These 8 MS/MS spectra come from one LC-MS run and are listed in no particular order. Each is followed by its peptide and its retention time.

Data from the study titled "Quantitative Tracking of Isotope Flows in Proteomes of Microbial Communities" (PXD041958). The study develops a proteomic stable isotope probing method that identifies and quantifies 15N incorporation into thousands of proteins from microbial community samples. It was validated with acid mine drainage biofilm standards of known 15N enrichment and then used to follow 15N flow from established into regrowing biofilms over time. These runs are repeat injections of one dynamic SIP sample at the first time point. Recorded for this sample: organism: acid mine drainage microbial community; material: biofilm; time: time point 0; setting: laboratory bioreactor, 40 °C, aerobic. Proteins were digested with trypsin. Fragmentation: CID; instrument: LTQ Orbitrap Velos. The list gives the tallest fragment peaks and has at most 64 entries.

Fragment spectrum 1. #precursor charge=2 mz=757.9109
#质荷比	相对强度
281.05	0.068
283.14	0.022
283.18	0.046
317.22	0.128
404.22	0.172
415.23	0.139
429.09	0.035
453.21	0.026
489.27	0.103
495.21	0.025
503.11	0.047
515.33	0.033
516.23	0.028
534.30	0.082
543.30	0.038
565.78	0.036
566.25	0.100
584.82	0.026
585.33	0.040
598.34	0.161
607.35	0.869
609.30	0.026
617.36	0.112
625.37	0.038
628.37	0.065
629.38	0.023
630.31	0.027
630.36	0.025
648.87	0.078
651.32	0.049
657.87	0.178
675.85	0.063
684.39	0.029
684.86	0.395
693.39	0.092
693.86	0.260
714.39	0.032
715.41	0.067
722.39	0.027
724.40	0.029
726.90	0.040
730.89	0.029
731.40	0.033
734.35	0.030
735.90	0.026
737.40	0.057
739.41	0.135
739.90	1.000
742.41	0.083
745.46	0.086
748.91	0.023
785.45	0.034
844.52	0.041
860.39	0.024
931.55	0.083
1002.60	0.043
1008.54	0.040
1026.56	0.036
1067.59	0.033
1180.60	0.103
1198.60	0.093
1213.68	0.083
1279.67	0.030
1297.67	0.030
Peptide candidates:
- EATPNASVKKGDVAK (confidence 0.99)
Assigned peaks:
283.14  int PNA
317.22  y3
489.27  y5
566.25  b6-H2O
598.34  y12-H2O++
607.35  y12++
617.36  y6
648.87  y13-H2O++
657.87  y13++
675.85  b14-H2O++
684.86  b14++
693.39  y14++
745.46  y7
844.52  y8
931.55  y9
1002.60  y10
1008.54  b10-H2O
1026.56  b10
1180.60  b12-H2O
1198.60  b12
1213.68  y12
1279.67  b13-H2O
1297.67  b13
RT: 27.6 min

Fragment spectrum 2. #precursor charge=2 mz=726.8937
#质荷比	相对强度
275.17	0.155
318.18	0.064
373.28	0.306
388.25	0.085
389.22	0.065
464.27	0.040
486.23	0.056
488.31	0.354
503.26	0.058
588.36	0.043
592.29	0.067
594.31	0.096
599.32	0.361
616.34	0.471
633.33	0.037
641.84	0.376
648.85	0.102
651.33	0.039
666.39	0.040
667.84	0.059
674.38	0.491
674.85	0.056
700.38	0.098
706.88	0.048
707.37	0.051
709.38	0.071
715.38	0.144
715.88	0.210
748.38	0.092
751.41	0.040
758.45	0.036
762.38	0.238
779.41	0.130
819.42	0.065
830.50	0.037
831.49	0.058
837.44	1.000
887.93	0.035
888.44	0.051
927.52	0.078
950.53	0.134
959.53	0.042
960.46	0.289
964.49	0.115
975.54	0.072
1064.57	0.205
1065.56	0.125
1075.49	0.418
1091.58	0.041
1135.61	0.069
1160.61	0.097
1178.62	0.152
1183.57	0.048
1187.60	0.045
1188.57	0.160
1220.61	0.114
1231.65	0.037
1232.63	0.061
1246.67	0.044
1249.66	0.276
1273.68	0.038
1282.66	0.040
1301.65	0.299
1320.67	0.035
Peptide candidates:
- AVFANIYGQTLAGK (confidence 0.99)
Assigned peaks:
275.17  y3
318.18  b3
388.25  y4
389.22  b4
486.23  b5-NH3
503.26  b5
599.32  b6-NH3
616.34  b6
633.33  y12-NH3++
641.84  y12++
674.38  y7
762.38  b7-NH3
779.41  b7
837.44  y8
950.53  y9
964.49  b9
1064.57  y10
1135.61  y11
1160.61  b11-H2O
1178.62  b11
1231.65  b12-H2O
1232.63  b12-NH3
1249.66  b12
RT: 72.4 min

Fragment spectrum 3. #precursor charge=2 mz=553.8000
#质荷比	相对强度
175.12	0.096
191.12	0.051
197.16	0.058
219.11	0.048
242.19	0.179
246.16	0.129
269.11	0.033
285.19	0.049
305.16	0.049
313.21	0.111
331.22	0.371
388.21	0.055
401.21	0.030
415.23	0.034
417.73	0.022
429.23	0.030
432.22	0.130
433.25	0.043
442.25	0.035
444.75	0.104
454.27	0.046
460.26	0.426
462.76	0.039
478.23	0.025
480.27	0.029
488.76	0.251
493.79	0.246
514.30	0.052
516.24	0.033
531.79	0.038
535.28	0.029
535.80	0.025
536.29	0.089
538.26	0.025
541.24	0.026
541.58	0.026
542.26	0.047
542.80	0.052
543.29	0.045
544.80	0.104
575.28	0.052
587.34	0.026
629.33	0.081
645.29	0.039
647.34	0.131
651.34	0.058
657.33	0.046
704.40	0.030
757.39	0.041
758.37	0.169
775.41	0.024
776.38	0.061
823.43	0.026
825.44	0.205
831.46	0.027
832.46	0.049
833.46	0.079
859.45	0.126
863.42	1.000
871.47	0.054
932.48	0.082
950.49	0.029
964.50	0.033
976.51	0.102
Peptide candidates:
- FALTVDERR (confidence 0.99)
Assigned peaks:
175.12  y1
191.12  a2
219.11  b2
313.21  y2-H2O
331.22  y2
388.21  y6++
415.23  b4-H2O
429.23  int LTVD
433.25  b4
442.25  y3-H2O
444.75  y7++
460.26  y3
480.27  y8++
514.30  b5-H2O
544.80  prec-H2O++
575.28  y4
629.33  b6-H2O
647.34  b6
657.33  y5-NH3
757.39  y6-H2O
758.37  b7-H2O
775.41  y6
776.38  b7
871.47  y7-NH3
932.48  b8
RT: 51.9 min

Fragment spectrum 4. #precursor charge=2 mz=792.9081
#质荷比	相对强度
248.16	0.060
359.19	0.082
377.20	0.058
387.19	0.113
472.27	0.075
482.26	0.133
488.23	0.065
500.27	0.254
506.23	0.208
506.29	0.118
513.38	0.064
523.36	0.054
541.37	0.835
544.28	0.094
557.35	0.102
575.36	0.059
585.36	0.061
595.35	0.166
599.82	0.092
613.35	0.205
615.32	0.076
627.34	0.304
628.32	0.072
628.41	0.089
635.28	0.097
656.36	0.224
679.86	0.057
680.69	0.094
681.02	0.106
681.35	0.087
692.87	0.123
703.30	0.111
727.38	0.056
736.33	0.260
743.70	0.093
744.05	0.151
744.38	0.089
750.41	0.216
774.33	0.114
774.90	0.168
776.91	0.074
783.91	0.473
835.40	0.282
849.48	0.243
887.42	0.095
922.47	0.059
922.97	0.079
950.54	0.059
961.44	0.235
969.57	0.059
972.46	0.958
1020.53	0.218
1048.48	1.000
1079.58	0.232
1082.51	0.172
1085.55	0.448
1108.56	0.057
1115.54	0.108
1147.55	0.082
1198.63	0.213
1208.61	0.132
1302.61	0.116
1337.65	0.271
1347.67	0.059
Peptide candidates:
- GSEILIHVTEEETK (confidence 0.99)
Assigned peaks:
248.16  y2
359.19  y3-H2O
377.20  y3
387.19  b4
472.27  a5
482.26  b5-H2O
488.23  y4-H2O
500.27  b5
585.36  a6
595.35  b6-H2O
599.82  y10++
613.35  b6
635.28  y5
656.36  y11++
736.33  y6
750.41  b7
783.91  prec-H2O++
835.40  y7
849.48  b8
950.54  b9
972.46  y8
1079.58  b10
1085.55  y9
1198.63  y10
1208.61  b11
1337.65  b12
RT: 61.2 min

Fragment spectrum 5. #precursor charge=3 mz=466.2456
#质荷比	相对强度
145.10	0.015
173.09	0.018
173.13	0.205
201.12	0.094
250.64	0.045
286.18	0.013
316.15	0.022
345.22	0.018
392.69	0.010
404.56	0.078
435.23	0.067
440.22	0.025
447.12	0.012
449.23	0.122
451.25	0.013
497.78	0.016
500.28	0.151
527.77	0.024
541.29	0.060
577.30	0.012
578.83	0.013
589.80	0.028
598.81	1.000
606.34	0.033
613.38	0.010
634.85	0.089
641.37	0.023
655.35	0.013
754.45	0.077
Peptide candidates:
- SLDSMHILPLDR (confidence 0.99)
Assigned peaks:
173.13  a2
201.12  b2
250.64  y4++
316.15  b3
392.69  b7++
440.22  b8-H2O++
449.23  b8++
497.78  y8++
500.28  y4
541.29  y9++
589.80  y10-H2O++
598.81  y10++
655.35  y11++
RT: 74.9 min

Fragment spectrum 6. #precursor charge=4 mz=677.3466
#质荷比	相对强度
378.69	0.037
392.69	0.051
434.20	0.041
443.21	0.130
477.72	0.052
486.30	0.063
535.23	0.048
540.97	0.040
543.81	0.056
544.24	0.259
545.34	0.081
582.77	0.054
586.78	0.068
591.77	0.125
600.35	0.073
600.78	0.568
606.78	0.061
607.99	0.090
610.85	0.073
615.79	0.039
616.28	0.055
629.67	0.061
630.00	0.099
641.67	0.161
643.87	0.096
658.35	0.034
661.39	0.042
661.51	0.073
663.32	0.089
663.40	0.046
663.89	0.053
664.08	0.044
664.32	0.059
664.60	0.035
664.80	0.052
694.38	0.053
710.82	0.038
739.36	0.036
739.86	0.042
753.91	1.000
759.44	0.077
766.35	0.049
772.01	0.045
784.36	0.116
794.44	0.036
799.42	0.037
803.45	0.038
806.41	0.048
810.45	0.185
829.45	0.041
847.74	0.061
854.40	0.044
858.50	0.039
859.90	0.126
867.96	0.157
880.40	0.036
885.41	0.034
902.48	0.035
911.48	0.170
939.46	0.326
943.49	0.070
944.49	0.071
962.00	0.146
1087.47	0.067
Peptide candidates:
- M[Oxidation]IHAESVTSDLYGSLDLVVDKLER (confidence 0.98)
Assigned peaks:
392.69  b7++
434.20  b8-H2O++
443.21  b8++
477.72  b9-H2O++
486.30  y8++
535.23  b10-H2O++
543.81  y9++
544.24  b10++
545.34  y4
591.77  b11-H2O++
600.35  y10++
600.78  b11++
607.99  y16+++
641.67  y17+++
643.87  y11++
710.82  b13++
753.91  y13++
759.44  y6
766.35  b7-H2O
784.36  b7
810.45  y14++
858.50  y7
867.96  y15++
885.41  b8
902.48  y16-H2O++
911.48  y16++
962.00  y17++
1087.47  b10
RT: 101.9 min

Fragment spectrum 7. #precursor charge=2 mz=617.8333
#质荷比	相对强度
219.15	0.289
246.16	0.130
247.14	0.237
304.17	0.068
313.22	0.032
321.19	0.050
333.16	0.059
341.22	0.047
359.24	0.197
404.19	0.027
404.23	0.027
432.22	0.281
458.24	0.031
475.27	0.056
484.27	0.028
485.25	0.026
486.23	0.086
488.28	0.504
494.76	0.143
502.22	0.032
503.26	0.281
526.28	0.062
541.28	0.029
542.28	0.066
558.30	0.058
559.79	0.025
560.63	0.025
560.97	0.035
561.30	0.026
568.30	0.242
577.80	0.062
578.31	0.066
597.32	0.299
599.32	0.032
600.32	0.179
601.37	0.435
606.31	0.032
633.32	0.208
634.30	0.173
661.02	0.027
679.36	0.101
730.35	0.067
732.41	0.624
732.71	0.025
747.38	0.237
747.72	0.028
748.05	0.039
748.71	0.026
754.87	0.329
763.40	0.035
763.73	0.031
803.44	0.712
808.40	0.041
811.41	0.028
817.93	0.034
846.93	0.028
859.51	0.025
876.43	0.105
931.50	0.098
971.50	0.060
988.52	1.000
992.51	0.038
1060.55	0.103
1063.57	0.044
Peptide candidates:
- VFGQAMIELAR (confidence 0.99)
Assigned peaks:
219.15  a2
246.16  y2
247.14  b2
304.17  b3
333.16  int FGQ
359.24  y3
404.19  int FGQA
404.23  a4
432.22  b4
475.27  a5
485.25  b5-H2O
486.23  b5-NH3
488.28  y4
494.76  y9++
503.26  b5
559.79  y10-NH3++
568.30  y10++
601.37  y5
634.30  b6
730.35  b7-NH3
732.41  y6
747.38  b7
803.44  y7
876.43  b8
931.50  y8
971.50  b9-H2O
988.52  y9
1060.55  b10
RT: 78.1 min

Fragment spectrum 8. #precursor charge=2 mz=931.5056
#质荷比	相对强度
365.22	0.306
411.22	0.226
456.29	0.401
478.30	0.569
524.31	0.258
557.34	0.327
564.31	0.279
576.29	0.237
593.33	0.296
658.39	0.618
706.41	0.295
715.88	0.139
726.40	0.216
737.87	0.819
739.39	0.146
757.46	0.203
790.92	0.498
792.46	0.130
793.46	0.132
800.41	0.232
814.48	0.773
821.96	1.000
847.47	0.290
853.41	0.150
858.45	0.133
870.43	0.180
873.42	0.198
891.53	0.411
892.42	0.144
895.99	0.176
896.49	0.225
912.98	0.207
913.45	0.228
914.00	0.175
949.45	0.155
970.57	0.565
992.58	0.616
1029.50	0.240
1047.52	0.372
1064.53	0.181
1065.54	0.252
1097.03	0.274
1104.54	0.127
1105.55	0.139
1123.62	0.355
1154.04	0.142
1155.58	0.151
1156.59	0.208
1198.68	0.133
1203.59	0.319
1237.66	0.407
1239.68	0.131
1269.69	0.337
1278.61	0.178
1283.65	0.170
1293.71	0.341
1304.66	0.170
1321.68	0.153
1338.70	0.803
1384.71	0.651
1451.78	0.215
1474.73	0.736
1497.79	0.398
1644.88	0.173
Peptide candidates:
- APIEITNMTGKLDIFAK (confidence 0.99)
Assigned peaks:
365.22  y3
411.22  b4
478.30  y4
524.31  b5
593.33  y5
706.41  y6
726.40  y13++
739.39  b7
790.92  y14++
847.47  y15++
853.41  b8-NH3
858.45  b16++
870.43  b8
891.53  y8
895.99  y16++
896.49  y16++ iso1
992.58  y9
1123.62  y10
1156.59  b11
1237.66  y11
1269.69  b12
1321.68  y12-NH3
1338.70  y12
1384.71  b13
1451.78  y13
1497.79  b14
1644.88  b15
RT: 86.1 min